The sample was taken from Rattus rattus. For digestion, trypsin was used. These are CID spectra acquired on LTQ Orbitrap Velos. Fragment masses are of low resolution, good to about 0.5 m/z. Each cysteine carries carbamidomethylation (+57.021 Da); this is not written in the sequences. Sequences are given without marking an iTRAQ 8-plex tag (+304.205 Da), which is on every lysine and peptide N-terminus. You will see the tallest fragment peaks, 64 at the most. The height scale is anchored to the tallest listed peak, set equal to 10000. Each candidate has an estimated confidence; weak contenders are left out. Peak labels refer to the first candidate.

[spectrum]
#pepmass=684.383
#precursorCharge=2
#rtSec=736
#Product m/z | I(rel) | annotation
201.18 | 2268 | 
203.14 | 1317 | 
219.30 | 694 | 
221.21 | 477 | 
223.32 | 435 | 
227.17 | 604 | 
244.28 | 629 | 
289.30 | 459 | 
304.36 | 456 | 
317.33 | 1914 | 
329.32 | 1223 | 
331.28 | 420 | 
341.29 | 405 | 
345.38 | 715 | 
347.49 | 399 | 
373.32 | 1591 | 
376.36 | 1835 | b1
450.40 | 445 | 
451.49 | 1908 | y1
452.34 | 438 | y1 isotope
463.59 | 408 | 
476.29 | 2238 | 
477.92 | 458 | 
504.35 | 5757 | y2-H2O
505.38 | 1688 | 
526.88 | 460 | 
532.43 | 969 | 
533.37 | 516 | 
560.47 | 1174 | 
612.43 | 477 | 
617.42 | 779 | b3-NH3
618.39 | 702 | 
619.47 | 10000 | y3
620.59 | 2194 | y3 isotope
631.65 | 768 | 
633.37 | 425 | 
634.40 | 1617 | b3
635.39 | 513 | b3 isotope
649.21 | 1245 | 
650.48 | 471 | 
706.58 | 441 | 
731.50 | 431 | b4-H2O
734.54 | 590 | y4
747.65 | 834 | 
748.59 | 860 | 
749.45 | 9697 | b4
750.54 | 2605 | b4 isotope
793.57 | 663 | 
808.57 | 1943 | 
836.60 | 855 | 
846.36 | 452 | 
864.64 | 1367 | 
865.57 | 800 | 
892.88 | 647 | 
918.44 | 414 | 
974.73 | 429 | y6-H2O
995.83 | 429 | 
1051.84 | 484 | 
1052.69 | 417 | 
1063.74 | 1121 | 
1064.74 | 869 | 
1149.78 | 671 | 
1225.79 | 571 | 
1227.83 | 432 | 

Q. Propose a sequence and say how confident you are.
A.
1) AEEDPAK [98%]